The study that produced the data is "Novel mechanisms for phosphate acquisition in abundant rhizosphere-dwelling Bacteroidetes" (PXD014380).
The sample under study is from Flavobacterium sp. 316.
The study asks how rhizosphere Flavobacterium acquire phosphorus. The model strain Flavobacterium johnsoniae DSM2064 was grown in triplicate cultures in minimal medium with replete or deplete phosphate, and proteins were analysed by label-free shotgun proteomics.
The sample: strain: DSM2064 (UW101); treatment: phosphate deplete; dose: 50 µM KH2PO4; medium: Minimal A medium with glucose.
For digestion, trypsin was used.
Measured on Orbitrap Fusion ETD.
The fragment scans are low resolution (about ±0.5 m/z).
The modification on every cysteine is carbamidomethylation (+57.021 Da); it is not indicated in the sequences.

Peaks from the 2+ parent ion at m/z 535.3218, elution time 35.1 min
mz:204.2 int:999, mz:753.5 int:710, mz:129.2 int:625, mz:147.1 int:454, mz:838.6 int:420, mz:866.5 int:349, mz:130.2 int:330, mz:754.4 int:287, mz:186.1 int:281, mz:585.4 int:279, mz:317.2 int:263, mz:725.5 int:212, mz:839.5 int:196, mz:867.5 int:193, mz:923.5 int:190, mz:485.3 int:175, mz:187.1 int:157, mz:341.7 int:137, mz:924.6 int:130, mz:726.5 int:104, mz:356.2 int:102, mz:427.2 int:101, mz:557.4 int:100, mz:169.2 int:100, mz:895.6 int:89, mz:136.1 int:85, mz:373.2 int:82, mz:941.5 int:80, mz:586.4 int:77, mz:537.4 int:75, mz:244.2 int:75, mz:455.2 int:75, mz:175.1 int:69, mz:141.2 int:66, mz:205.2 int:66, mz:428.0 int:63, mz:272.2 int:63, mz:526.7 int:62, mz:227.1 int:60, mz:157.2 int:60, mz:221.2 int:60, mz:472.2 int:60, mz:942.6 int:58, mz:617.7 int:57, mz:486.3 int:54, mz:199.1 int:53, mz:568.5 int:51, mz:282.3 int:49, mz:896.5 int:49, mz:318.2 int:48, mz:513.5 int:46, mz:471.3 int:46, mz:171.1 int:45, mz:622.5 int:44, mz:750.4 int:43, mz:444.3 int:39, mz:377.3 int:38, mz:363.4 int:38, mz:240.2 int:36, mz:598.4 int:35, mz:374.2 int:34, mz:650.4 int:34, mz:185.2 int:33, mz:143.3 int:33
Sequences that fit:
- TDRVLPALGK	0.99
Mods: none | Explained intensity: 70% | Bond coverage: 8 of 9 | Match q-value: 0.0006 | Order taken from the database: T1-D2
Interpreted peaks:
129.2 → y1-H2O
147.1 → y1
186.1 → y2-H2O
199.1 → b2-H2O
204.2 → y2
317.2 → y3
341.7 → b6²⁺
356.2 → b3-NH3
373.2 → b3
427.2 → y8²⁺
444.3 → a4
455.2 → b4-NH3
472.2 → b4
485.3 → y5
486.3 → y5 13C
557.4 → a5
585.4 → b5
586.4 → b5 13C
598.4 → y6
753.5 → b7
754.4 → b7 13C
838.6 → a8
866.5 → b8
867.5 → b8 13C
895.6 → a9
923.5 → b9
924.6 → b9 13C